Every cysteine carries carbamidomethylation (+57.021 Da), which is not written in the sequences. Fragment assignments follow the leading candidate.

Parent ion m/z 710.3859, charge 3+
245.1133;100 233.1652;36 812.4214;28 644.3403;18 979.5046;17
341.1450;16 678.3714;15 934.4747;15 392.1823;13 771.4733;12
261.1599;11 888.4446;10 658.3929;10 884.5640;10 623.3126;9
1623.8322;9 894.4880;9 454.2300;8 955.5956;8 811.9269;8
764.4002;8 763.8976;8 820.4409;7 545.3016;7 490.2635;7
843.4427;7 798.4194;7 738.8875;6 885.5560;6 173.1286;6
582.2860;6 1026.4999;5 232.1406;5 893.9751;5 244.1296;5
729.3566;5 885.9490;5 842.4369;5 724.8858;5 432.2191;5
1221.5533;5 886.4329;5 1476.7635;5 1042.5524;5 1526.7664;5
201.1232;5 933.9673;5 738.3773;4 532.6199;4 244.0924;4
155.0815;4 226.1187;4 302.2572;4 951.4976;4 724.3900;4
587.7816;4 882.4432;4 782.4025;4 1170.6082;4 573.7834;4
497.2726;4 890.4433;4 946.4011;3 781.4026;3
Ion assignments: 232.1406 [y2], 432.2191 [y4], 490.2635 [b4], 545.3016 [y5], 587.7816 [b10++], 658.3929 [y6], 763.8976 [y14++], 764.4002 [y14++ isotope], 771.4733 [y7], 811.9269 [y15-NH3++], 820.4409 [y15++], 884.5640 [y8], 893.9751 [y16++], 955.5956 [y9], 1526.7664 [y14]
Ranked matches:
1. VDKFIFDDGHAIILLAEGR - confident
Elemental formula: C98H153N25O28
Calculated monoisotopic mass: 2128.1317 Da
Precursor mass error: +2.0 ppm
Explained intensity: 19%
Observed mass: 2128.136 Da

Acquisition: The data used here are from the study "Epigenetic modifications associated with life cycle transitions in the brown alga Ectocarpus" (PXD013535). The origin of the sample is Ectocarpus siliculosus. Recorded for this sample: strain: Ec32; material: histones from isolated nuclei; extract: acid-extracted histones, SDS-PAGE gel band, protease digest. The proteins underwent trypsin digestion. Mass spectrometer: Q Exactive HF-X. Fragmentation method: HCD.